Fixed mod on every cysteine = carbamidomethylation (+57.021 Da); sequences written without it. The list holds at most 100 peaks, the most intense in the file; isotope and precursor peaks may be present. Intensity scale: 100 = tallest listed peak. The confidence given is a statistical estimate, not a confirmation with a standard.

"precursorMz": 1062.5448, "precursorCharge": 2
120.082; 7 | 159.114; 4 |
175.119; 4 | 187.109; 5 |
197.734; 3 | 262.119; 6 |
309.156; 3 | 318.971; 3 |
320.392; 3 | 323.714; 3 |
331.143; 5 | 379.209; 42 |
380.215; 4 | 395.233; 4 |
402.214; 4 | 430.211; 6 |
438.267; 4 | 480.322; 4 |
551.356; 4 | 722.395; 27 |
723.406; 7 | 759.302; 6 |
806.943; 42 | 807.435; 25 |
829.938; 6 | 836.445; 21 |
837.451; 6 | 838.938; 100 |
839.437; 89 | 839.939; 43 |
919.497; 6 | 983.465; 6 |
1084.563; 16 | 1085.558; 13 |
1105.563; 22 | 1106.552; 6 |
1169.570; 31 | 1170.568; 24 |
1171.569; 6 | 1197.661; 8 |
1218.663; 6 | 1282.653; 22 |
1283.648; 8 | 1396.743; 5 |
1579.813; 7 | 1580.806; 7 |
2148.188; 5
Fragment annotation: Imm-F (120.08), a2 (159.11), y1 (175.12), b2 (187.11), FGG internal (262.12), GGPP internal (309.16), y3 (379.21), y3 iso1 (380.22), PPSL internal (395.23), b5-H2O (430.21), y6 (722.40), y14-CH4SO²⁺ (806.94), y14-H2O²⁺ (829.94), y7 (836.45), y7 iso1 (837.45), y14²⁺ (838.94), y14²⁺ iso1 (839.44), y14²⁺ iso2 (839.94), y8 (983.47), y9-CH4SO (1105.56), y9 (1169.57), y9 iso1 (1170.57), y9 iso2 (1171.57), y10 (1282.65), y10 iso1 (1283.65), y13 (1579.81), y13 iso1 (1580.81)
Plausible peptides: {"SVFGGPPSLLWM[Oxidation]NPFVGFR": "confident"}
Chemical formula: C102H146N24O24S
Theoretical neutral mass: 2123.0663 Da
Precursor error: +4.1 ppm
Explained intensity: 80%
Bond coverage: 10 of 18
From protein: Palmitoyltransferase ZDHHC7 (ZDHHC7, Q9NXF8)
Protein positions: 273-291
Taxon: Homo sapiens
Measured neutral mass: 2123.075 Da

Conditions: Sample source (organism): Homo sapiens. The protease here was trypsin. Fragmented by HCD.